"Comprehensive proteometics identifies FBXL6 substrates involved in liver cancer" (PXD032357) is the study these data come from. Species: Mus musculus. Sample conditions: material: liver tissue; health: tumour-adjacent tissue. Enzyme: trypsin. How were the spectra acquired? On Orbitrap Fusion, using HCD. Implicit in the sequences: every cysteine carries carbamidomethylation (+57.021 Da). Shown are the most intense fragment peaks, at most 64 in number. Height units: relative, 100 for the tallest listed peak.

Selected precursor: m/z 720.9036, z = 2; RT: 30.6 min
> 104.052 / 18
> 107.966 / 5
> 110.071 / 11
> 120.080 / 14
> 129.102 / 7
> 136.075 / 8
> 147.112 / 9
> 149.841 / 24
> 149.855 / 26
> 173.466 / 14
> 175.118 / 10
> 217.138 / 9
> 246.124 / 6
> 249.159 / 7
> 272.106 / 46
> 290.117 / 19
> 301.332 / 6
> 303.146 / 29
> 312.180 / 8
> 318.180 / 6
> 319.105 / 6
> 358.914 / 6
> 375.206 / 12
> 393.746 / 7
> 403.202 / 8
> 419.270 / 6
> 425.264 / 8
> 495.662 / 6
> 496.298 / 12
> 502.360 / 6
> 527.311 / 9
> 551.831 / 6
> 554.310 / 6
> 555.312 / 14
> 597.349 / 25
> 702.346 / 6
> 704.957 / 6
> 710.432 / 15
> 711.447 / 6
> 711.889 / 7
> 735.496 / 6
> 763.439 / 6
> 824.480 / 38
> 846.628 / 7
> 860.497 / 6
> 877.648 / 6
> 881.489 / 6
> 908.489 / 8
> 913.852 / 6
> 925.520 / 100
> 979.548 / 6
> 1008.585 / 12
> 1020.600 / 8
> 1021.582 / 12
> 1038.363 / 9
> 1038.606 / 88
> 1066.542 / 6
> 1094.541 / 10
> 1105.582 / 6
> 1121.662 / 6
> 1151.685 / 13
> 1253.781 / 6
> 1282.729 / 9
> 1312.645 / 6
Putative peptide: GTMILTNLTALHR - almost certain
PTMs: none; Mass error: +0.5 ppm; Matched intensity: 56%; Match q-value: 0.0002; Protein: Cytochrome P450 2J5 (Cyp2j5, O54749); Protein positions: 397-409; Organism: Mus musculus; Stretches of unproven order: G1-T2
Fragment annotation: 175.12 = y1 | 312.18 = y2 | 425.26 = y3 | 496.30 = y4 | 597.35 = y5 | 710.43 = y6 | 824.48 = y7 | 925.52 = y8 | 1038.61 = y9 | 1151.69 = y10 | 1282.73 = y11 | 290.12 = b3 | 403.20 = b4 | 908.49 = y8-NH3 | 1020.60 = y9-H2O | 1021.58 = y9-NH3 | 272.11 = b3-H2O | 375.21 = a4 | 711.89 = precursor-H2O++ | 104.05 = immonium M | 110.07 = immonium H